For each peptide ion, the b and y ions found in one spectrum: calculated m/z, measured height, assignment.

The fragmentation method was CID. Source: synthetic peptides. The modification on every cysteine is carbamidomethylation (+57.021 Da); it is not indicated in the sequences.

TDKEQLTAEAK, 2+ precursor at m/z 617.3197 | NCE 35
217.082	2	b2
218.150	14	y2
301.643	2	b5++
345.177	5	b3
347.193	4	y3
418.230	10	y4
444.227	4	b8++
474.219	18	b4
508.748	3	b9++
509.282	100	y9++
519.277	27	y5
544.267	8	b10++
566.796	8	y10++
602.278	9	b5
632.361	19	y6
715.362	10	b6
760.420	26	y7
816.410	12	b7
887.447	5	b8
889.463	46	y8
1016.490	23	b9
1017.557	16	y9
1087.527	7	b10

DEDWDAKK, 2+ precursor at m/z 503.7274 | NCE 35
147.113	3	y1
231.140	2	y4++
245.077	46	b2
275.208	9	y2
324.179	9	y5++
346.245	26	y3
360.104	40	b3
381.693	43	y6++
430.675	6	b7++
446.214	80	y7++
461.272	35	y4
546.183	9	b4
647.351	72	y5
661.210	16	b5
732.247	14	b6
762.378	100	y6
860.342	9	b7

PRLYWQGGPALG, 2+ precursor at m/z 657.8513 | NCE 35
254.161	5	b2
357.213	6	y4
367.245	3	b3
414.235	3	y5
471.256	5	y6
479.748	2	b8++
528.275	4	b9++
530.309	12	b4
563.793	48	b10++
599.315	9	y7
620.335	100	b11++
716.388	17	b5
785.394	7	y8
844.446	32	b6
901.468	7	b7
948.457	1	y9
958.489	16	b8
1055.542	1	b9
1061.542	3	y10
1126.579	13	b10

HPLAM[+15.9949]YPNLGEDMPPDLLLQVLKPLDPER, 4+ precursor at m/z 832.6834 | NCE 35
401.214	3	y3
527.263	12	b9++
555.774	7	b10++
566.276	2	b5
615.028	25	y16+++
620.295	9	b11++
658.708	4	y17+++
677.808	22	b12++
697.050	2	y18+++
710.930	2	y12++
726.378	4	y6
729.339	8	b6
740.064	2	y19+++
743.329	21	b13++
767.472	3	y13++
791.855	2	b14++
796.766	7	y21+++
824.985	1	y14++
867.132	6	y23+++
868.118	2	b23+++
873.512	8	y15++
921.486	1	y24+++
922.038	100	y16++
938.164	1	b25+++
940.435	7	b8
954.437	1	b17++
967.557	1	y8
976.506	1	b26+++
987.558	14	y17++
994.177	1	y26+++
1010.979	1	b18++
1045.072	22	y18++
1053.519	7	b9
1064.222	1	y28+++
1066.625	1	y9
1109.593	8	y19++
1110.540	6	b10
1131.550	1	b20++
1138.104	15	y20++
1194.684	1	y10
1354.610	2	b12
1485.650	3	b13

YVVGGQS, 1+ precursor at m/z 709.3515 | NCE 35
234.108	2	y2
263.139	6	b2
291.130	3	y3
348.151	16	y4
362.207	7	b3
419.229	8	b4
447.220	82	y5
476.250	15	b5
546.288	3	y6
604.309	100	b6

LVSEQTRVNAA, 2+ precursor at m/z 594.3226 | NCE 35
213.160	10	b2
275.135	8	y3
300.192	3	b3
374.203	7	y4
429.234	4	b4
444.730	1	y8++
457.259	2	b8++
488.246	24	y9++
514.280	31	b9++
530.305	15	y5
537.781	2	y10++
549.799	100	b10++
557.293	7	b5
631.352	14	y6
658.341	4	b6
759.411	13	y7
814.442	21	b7
888.453	5	y8
913.510	29	b8
975.485	51	y9
1027.553	6	b9

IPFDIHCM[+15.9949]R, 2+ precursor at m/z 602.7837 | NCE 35
175.119	1	y1
211.144	4	b2
322.154	6	y2
358.213	4	b3
366.668	3	y5++
424.181	4	y6++
473.239	16	b4
482.185	12	y3
497.715	20	y7++
515.728	5	b8++
546.242	100	y8++
586.324	14	b5
619.244	15	y4
723.382	8	b6
732.328	10	y5
847.355	11	y6
883.413	2	b7
994.423	12	y7
1030.448	2	b8
1091.476	3	y8

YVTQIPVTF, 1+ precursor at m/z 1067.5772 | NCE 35
364.187	2	b3
463.255	51	y4
492.245	11	b4
576.339	6	y5
605.329	100	b5
702.382	3	b6
704.398	4	y6
801.451	20	b7
805.445	7	y7
902.498	46	b8

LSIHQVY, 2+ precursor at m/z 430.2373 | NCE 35
182.081	57	y1
201.123	6	b2
281.150	4	y2
339.700	13	b6++
373.695	5	y6++
409.208	3	y3
451.266	3	b4
546.267	4	y4
579.325	6	b5
659.351	15	y5
678.393	100	b6
746.383	9	y6

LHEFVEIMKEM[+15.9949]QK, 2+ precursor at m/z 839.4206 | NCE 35
251.150	33	b2
380.193	47	b3
422.207	13	y3
527.261	33	b4
551.249	20	y4
576.294	13	y9++
626.330	73	b5
679.344	40	y5
702.339	13	b11++
714.349	53	y11++
755.372	60	b6
766.368	47	b12++
782.879	93	y12++
810.385	93	y6
868.456	60	b7
923.469	60	y7
999.497	53	b8
1052.511	100	y8
1127.592	20	b9
1151.580	40	y9
1256.634	13	b10
1298.648	53	y10
1403.670	20	b11
1427.691	67	y11

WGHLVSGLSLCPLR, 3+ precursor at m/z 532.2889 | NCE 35
175.119	5	y1
191.087	3	b3++
193.132	2	y3++
244.108	2	b2
273.147	15	y4++
288.203	4	y2
329.689	27	y5++
340.679	2	b6++
369.190	10	b7++
373.205	27	y6++
381.167	2	b3
385.256	69	y3
425.732	20	b8++
429.747	4	y7++
458.258	7	y8++
469.248	38	b9++
494.251	8	b4
501.774	9	y9++
525.790	15	b10++
545.286	100	y4
551.308	3	y10++
593.319	7	b5
605.805	34	b11++
607.850	2	y11++
654.332	4	b12++
658.370	28	y5
676.379	5	y12++
680.352	4	b6
704.890	2	y13++
710.874	7	b13++
737.373	4	b7
745.403	24	y6
850.457	19	b8
937.489	16	b9
1050.573	4	b10

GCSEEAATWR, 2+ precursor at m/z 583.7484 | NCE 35
175.119	5	y1
218.059	25	b2
305.091	9	b3
361.198	46	y2
434.134	14	b4
462.246	92	y3
475.222	7	y8++
533.283	63	y4
555.238	72	y9++
563.177	21	b5
604.320	54	y5
634.214	28	b6
705.251	49	b7
733.363	46	y6
806.299	23	b8
862.405	30	y7
949.437	100	y8
992.378	14	b9